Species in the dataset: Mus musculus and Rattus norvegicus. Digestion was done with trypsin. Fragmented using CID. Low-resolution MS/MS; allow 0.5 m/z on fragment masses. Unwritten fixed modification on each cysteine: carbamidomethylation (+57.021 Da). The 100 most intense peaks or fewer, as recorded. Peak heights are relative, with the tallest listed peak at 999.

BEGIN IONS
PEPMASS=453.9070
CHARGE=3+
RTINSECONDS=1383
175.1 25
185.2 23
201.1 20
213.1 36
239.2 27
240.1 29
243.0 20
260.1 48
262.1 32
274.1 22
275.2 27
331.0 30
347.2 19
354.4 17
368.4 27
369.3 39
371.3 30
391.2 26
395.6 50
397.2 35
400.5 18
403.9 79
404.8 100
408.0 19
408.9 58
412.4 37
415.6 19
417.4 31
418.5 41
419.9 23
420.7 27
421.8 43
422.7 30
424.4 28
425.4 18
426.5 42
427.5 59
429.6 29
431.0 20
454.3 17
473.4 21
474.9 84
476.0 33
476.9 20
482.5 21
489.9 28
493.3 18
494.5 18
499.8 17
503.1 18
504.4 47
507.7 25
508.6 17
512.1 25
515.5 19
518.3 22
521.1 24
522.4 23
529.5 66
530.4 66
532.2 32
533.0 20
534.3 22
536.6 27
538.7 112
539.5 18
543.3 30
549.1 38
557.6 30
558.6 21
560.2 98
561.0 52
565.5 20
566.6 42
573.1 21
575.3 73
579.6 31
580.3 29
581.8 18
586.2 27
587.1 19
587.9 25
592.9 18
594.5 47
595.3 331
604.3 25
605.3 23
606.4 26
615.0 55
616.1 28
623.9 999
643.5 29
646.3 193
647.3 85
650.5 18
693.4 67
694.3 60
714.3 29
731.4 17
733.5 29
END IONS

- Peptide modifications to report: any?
  None.

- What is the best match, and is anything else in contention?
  {"IGLQSQEEAEKK": "99%"}

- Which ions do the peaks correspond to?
  y2 (275.2), y8++ (474.9), y9++ (538.7), y10++ (595.3), y5 (604.3), y11++ (623.9)

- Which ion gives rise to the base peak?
  m/z 623.9: y11++, the last 11 residues (GLQSQEEAEKK), charge 2+.